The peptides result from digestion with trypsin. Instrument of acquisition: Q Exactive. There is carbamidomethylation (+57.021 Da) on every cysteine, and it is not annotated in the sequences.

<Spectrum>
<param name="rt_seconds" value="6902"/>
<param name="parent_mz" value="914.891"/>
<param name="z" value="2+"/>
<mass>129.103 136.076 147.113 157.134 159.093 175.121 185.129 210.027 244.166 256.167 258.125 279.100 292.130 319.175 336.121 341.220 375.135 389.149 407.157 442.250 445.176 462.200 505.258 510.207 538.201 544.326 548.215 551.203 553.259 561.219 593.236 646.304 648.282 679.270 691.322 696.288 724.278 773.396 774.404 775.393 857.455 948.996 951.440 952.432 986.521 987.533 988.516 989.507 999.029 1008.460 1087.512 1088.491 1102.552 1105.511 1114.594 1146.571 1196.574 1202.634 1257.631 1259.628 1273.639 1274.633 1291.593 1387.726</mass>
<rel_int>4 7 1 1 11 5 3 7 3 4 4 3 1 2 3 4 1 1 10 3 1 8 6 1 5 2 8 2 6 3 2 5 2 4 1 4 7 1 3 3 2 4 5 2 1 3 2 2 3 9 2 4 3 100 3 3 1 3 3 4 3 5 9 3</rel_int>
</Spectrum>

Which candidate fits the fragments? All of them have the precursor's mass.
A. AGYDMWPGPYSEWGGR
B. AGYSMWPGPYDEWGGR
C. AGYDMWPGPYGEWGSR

(C)
Counting the matched b and y ions gives 12 for A, 4 for B and 14 for C.

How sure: 99%
Marked peaks:
1105.51	y10+
159.09	imm. W
407.16	b4+
1291.59	y11+
1008.46	y9+
724.28	b6+
136.08	imm. Y
553.26	y10++
505.26	y4+
538.20	b5+
175.12	y1+
646.30	y11++
951.44	y8+
1088.49	y10-NH3+
696.29	a6+
336.12	internal-GYD
279.10	internal-YD
319.18	y3+
1087.51	y10-H2O+
389.15	b4-H2O+
510.21	a5+
691.32	y6+
292.13	b3+